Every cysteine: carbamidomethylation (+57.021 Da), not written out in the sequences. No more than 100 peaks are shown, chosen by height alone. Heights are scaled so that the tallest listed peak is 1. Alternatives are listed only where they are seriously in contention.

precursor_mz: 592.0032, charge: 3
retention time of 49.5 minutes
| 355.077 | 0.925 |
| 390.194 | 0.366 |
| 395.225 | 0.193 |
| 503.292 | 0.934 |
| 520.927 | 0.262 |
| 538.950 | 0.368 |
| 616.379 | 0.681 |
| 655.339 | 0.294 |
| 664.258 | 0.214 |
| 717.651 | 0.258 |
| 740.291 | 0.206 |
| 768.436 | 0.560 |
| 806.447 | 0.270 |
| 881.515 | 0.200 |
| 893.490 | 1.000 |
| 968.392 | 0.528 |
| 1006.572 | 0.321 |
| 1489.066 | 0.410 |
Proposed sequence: SPPLPYLLSW[Trp->Kynurenin]LLQSR (fairly high, 90%)
Formula: C84H132N20O22; Calculated monoisotopic mass: 1772.9825 Da; Error: +3.0 ppm; Matched intensity: 56%; Bonds covered: 7 of 14; Observed mass: 1772.988 Da
Identified fragments: 395.23 -> b(4) | 503.29 -> y(4) | 616.38 -> y(5) | 655.34 -> b(6) | 768.44 -> b(7) | 806.45 -> y(6) | 881.52 -> b(8) | 893.49 -> y(7) | 1006.57 -> y(8)

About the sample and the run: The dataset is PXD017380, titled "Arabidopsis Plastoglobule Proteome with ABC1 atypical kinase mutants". Derived from Arabidopsis thaliana. The sample was digested using trypsin. Analysis was carried out on Q Exactive.